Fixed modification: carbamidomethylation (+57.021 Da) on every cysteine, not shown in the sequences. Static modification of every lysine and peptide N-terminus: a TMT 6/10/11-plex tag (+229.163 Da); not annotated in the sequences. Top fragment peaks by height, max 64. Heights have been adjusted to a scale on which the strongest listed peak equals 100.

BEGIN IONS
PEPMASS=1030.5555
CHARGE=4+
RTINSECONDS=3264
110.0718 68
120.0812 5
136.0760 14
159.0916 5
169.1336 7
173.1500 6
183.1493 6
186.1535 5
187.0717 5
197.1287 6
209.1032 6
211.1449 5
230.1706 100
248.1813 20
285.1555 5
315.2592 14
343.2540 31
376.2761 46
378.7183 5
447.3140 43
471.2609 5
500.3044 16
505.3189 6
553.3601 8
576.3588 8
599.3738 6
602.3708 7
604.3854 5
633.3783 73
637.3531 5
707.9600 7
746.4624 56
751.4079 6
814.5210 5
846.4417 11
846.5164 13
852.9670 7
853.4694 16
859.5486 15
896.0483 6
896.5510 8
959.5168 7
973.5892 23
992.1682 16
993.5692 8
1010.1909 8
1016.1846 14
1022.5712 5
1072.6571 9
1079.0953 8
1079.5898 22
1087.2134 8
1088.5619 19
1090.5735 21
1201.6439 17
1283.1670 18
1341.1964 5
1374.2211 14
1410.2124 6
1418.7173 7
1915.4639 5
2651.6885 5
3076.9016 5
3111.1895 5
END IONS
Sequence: VGNVCSLEIANIQKGDGGEYLCHAVNIIGEAK selected as M+3, probable, 95%
PTMs: only the fixed ones
Matched intensity: 62%
Backbone bonds with an ion: 16 of 31
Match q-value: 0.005
Annotation: 110.0718 imm H, 136.0760 imm Y, 187.0717 int(GE), 209.1032 int(HA), 230.1706 cleaved tag, 285.1555 int(AVN), 376.2761 y1, 447.3140 y2, 500.3044 b3, 576.3588 y3, 599.3738 b4, 633.3783 y4, 746.4624 y5, 846.4417 b6, 859.5486 y6, 959.5168 b7, 973.5892 y7, 1072.6571 y8, 1079.0953 b16^2+, 1079.5898 b16^2+ isotope, 1088.5619 b8, 1201.6439 b9, 1410.2124 b22-17^2+, 1418.7173 b22^2+

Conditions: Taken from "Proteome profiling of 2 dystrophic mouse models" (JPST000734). This one is from Mus musculus. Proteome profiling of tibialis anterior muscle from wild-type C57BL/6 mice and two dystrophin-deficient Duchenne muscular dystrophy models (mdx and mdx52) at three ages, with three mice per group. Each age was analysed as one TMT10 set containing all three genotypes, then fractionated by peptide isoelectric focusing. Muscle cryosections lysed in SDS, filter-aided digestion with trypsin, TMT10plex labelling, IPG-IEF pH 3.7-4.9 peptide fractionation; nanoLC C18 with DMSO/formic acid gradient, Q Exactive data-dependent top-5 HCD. Sample details: strain: C57BL/6 background; material: tibialis anterior muscle; health: mixed: healthy and Duchenne muscular dystrophy models; time: 16 weeks of age; multiplexed genotypes: wild type, mdx, mdx52 (3 mice each); fraction: IEF fraction 72. Proteolysis: trypsin. MS instrument: Q Exactive | fragmentation: HCD.